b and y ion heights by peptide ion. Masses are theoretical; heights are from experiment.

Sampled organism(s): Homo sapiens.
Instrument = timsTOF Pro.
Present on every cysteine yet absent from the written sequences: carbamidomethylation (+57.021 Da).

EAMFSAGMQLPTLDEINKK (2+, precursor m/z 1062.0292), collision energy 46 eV
201.0870[573] (b2); 332.1275[500] (b3); 479.1959[999] (b4); 502.3347[634] (y4); 566.2279[536] (b5);
631.3774[414] (y5); 637.2650[500] (b6); 694.2865[122] (b7); 746.4043[597] (y6); 825.3270[609] (b8);
859.4883[524] (y7); 953.3856[621] (b9); 960.5360[536] (y8); 1057.5887[305] (y9); 1066.4696[926] (b10);
1170.6729[158] (y10); 1298.7314[329] (y11); 1486.7933[682] (y13); 1644.8625[268] (y15)

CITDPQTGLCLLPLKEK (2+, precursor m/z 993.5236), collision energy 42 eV
274.1220[357] (b2); 276.1554[149] (y2); 375.1697[380] (b3); 404.2504[470] (y3); 490.1966[850] (b4);
587.2494[410] (b5); 614.3872[999] (y5); 715.3080[65] (b6); 727.4713[321] (y6); 816.3557[59] (b7);
840.5553[65] (y7); 873.3771[149] (b8); 986.4612[125] (b9); 1000.5859[250] (y8); 1170.6915[149] (y10);
1271.7391[161] (y11); 1372.6599[291] (b12)

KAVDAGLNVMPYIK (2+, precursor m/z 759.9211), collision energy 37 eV
260.1969[599] (y2); 299.2078[358] (b3); 414.2347[366] (b4); 423.2602[100] (y3); 485.2718[383] (b5);
520.3130[999] (y4); 542.2933[516] (b6); 651.3535[508] (y5); 655.3774[658] (b7); 750.4219[191] (y6);
769.4203[183] (b8); 864.4648[92] (y7); 868.4887[391] (b9); 977.5488[541] (y8); 999.5292[500] (b10);
1034.5703[92] (y9); 1096.5819[125] (b11); 1105.6074[216] (y10); 1220.6344[283] (y11); 1259.6453[83] (b12);
1319.7028[83] (y12); 1390.7399[83] (y13)

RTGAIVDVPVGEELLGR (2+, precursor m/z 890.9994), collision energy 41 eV
458.3085[243] (y4); 499.2987[302] (b5); 587.3511[479] (y5); 598.3671[277] (b6); 713.3940[999] (b7);
773.4152[285] (y7); 812.4625[881] (b8); 969.5364[126] (y9); 1068.6047[680] (y10); 1523.8428[101] (y15)

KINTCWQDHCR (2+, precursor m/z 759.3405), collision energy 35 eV
335.1496[408] (y2); 472.2085[999] (y3); 587.2355[592] (y4); 617.3076[131] (b5); 715.2940[342] (y5);
803.3869[289] (b6); 901.3734[131] (y6); 931.4454[579] (b7); 1046.4724[776] (b8); 1162.4517[263] (y8);
1276.4946[329] (y9)

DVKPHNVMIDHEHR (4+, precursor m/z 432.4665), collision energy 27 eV
289.6433[700] (y4^2); 312.1779[616] (y2); 347.1568[794] (y5^2); 403.6988[635] (y6^2); 440.2504[112] (b4);
441.2205[961] (y3); 461.2342[364] (b8^2); 469.2191[345] (y7^2); 575.7747[514] (y9^2); 577.3093[355] (b5);
578.2794[523] (y4); 644.3042[252] (y10^2); 691.3522[280] (b6); 692.8306[131] (y11^2); 693.3063[999] (y5);
790.4206[710] (b7); 806.3904[710] (y6); 921.4611[196] (b8); 937.4308[523] (y7); 1036.4993[625] (y8);
1150.5422[458] (y9)

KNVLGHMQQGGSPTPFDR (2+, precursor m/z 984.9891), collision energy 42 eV
342.2136[544] (b3); 455.2976[809] (b4); 512.3191[316] (b5); 534.2671[999] (y4); 649.3780[721] (b6);
732.3675[291] (y6); 780.4185[152] (b7); 819.3995[468] (y7); 908.4771[139] (b8); 933.4424[329] (y9);
1189.5596[139] (y11)

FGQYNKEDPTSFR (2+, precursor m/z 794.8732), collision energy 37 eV
333.1557[309] (b3); 496.2191[602] (b4); 510.2671[808] (y4); 607.3198[999] (y5); 610.2620[162] (b5);
722.3468[808] (y6); 738.3569[764] (b6); 851.3893[940] (y7); 867.3995[602] (b7); 979.4843[367] (y8);
982.4265[661] (b8); 1093.5272[397] (y9)

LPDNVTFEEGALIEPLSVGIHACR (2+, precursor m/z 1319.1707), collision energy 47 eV
326.1711[999] (b3); 335.1496[123] (y2); 406.1867[456] (y3); 440.2140[296] (b4); 539.2824[284] (b5);
543.2456[321] (y4); 640.3301[913] (b6); 713.3511[641] (y6); 787.3985[296] (b7); 812.4196[123] (y7);
899.4516[136] (y8); 916.4411[370] (b8); 1109.5884[567] (y10); 1238.6310[284] (y11); 1286.6263[444] (b12);
1351.7151[148] (y12); 1464.7992[481] (y13); 1528.7529[259] (b14)

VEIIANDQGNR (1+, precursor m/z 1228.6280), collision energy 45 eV
346.1833[729] (y3); 474.2419[936] (y4); 640.3665[333] (b6); 755.3934[999] (b7); 774.3489[365] (y7);
1000.5170[159] (y9)

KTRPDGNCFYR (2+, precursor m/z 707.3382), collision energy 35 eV
386.2510[143] (b3); 598.3307[999] (b5); 645.2814[298] (y4); 769.3951[597] (b7); 816.3458[272] (y6);
929.4258[143] (b8); 931.3727[636] (y7); 1028.4254[441] (y8); 1076.4941[272] (b9)

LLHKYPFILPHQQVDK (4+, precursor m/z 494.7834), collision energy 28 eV
262.1397[309] (y2); 364.2343[779] (b3); 376.7263[470] (b6^2); 377.6957[999] (y6^2); 426.2221[455] (y7^2);
492.3293[881] (b4); 563.3446[323] (b9^2); 617.3253[720] (y5); 655.3926[838] (b5); 661.3668[426] (y11^2);
752.4454[500] (b6); 754.3842[500] (y6); 851.4370[573] (y7); 1125.6819[573] (b9)